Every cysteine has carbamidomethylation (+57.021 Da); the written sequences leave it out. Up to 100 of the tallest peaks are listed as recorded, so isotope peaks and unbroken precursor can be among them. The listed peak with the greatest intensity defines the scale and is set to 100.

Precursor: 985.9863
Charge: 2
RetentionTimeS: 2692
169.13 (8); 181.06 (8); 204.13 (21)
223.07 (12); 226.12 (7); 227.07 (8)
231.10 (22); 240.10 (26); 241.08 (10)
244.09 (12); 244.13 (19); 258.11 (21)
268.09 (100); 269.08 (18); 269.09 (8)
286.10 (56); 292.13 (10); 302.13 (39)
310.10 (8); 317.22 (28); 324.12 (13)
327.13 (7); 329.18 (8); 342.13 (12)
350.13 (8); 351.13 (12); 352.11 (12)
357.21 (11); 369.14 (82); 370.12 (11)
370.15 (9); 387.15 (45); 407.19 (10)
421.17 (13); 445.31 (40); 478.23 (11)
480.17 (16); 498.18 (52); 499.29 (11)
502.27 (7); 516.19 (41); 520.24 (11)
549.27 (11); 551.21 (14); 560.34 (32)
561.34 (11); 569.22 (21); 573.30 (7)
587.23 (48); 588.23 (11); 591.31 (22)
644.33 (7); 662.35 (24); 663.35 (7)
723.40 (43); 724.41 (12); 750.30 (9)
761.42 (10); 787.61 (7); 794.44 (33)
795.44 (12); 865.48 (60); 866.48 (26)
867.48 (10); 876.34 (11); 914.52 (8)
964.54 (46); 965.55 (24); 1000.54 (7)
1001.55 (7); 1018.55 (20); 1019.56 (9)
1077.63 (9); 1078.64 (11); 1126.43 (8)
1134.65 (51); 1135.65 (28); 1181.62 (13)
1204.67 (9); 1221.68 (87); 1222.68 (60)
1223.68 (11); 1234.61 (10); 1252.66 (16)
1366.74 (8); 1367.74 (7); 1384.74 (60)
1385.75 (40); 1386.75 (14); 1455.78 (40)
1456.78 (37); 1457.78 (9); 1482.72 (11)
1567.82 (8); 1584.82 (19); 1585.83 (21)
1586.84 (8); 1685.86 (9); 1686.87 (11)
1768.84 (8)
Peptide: (ac)-NETEAYSGLVAAYDKLGK [0.90]
Monoisotopic mass: 1969.9633 Da
Precursor error: -2.7 ppm
Organism: Flavobacterium johnsoniae
Peak identities: 204.13 [y2], 317.22 [y3], 445.31 [y4], 560.34 [y5], 723.40 [y6], 794.44 [y7], 865.48 [y8], 964.54 [y9], 1077.63 [y10], 1134.65 [y11], 1221.68 [y12], 1384.74 [y13], 1455.78 [y14], 1584.82 [y15], 1685.86 [y16], 286.10 [b2], 387.15 [b3], 516.19 [b4], 587.23 [b5], 750.30 [b6], 1366.74 [y13-H2O], 268.09 [b2-H2O], 269.08 [b2-NH3], 369.14 [b3-H2O], 370.12 [b3-NH3], 498.18 [b4-H2O], 569.22 [b5-H2O], 876.34 [b8-H2O], 258.11 [a2], 231.10 [int ET], 244.13 [int DK], 302.13 [int TEA], 350.13 [int AYD], 357.21 [int DKL], 407.19 [int YDK], 421.17 [int AAYD], 478.23 [int AYDK], 269.09 [b2-H2O 13C], 370.15 [b3-H2O 13C], 561.34 [y5 13C], 588.23 [b5 13C], 724.41 [y6 13C], 795.44 [y7 13C], 866.48 [y8 13C], 867.48 [y8 13C2], 965.55 [y9 13C], 1078.64 [y10 13C], 1135.65 [y11 13C], 1222.68 [y12 13C], 1223.68 [y12 13C2], 1367.74 [y13-H2O 13C], 1385.75 [y13 13C], 1386.75 [y13 13C2], 1456.78 [y14 13C], 1457.78 [y14 13C2], 1585.83 [y15 13C], 1586.84 [y15 13C2], 1686.87 [y16 13C]

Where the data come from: Species of origin: Flavobacterium johnsoniae UW101. The study characterises the O-glycoproteome of the gliding Bacteroidota bacterium Flavobacterium johnsoniae, identifying glycosylation sites and the major glycan structure. Cells were fractionated into membrane (cell envelope), soluble and culture fluid fractions. Each fraction was separated by SDS-PAGE into 12 bands and analysed. Experimental condition: strain: UW101; extract: SDS-PAGE gel bands, trypsin digest. Digestion: trypsin. Data acquired on Orbitrap Fusion Lumos.